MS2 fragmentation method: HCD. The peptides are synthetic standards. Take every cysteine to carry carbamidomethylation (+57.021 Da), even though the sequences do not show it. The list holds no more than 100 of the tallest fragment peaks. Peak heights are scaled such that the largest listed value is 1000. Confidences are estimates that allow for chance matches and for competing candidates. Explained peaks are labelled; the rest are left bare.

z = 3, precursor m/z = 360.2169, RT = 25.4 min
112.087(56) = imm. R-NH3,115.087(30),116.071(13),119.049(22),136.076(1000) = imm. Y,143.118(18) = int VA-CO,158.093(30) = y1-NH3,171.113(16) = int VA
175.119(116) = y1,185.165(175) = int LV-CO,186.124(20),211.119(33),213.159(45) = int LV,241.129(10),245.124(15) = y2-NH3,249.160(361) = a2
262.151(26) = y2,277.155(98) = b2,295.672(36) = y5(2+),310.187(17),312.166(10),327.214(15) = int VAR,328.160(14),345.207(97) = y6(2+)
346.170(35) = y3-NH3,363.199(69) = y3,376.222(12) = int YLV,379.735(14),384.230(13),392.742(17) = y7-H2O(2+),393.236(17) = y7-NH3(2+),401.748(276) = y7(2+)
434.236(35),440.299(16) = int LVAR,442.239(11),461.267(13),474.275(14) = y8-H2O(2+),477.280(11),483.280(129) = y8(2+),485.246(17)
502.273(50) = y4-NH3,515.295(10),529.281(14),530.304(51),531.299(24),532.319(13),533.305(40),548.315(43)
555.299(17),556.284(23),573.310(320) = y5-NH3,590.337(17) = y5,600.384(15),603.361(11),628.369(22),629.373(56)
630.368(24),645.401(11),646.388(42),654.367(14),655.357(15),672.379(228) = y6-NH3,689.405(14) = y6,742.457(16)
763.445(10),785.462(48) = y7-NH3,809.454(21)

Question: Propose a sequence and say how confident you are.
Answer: LYLVARTSR, very strong, 99%

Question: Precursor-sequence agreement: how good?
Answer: We calculate m/z 360.2171, so the error is -0.6 ppm.

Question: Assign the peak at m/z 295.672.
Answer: The signal at m/z 295.672 corresponds to y5(2+), namely the last 5 residues (ARTSR), charge 2+.

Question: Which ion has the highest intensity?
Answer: The ion imm. Y gives the peak at m/z 136.076; it corresponds to the immonium ion of tyrosine.